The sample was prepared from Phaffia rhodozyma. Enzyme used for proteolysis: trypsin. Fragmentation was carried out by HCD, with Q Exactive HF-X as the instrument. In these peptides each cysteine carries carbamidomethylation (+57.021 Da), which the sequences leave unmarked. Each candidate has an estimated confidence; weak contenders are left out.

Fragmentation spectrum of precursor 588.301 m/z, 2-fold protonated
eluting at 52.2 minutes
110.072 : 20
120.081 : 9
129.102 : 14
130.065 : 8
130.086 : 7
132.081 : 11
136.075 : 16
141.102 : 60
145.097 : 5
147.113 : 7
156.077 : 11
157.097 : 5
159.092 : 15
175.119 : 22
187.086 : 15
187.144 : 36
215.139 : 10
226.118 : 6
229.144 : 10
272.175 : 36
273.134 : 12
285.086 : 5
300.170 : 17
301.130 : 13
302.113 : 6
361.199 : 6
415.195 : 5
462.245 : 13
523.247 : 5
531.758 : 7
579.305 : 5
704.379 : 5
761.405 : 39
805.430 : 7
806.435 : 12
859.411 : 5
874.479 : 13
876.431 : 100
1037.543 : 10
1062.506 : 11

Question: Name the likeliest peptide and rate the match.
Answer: LWDGK[GG]TWR - very high

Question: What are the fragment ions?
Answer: y6 = 876.431, y5 = 761.405, a2 = 272.175, y1 = 175.119, b2 = 300.170, imm(W) = 159.092, y3 = 462.245, y7 = 1062.506, y7 2+ = 531.758, y2 = 361.199, internal WD = 302.113, y4 = 704.379, y6-NH3 = 859.411, y7-NH3 2+ = 523.247, b3 = 415.195

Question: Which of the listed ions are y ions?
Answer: y1, y2, y3, y4, y5, y6 and y7.

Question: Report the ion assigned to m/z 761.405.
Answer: The peak at m/z 761.405 is the ion y5, which here means the last 5 residues (GKTWR), charge 1+.

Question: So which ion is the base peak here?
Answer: m/z 876.431 = y6; the last 6 residues (DGKTWR), charge 1+.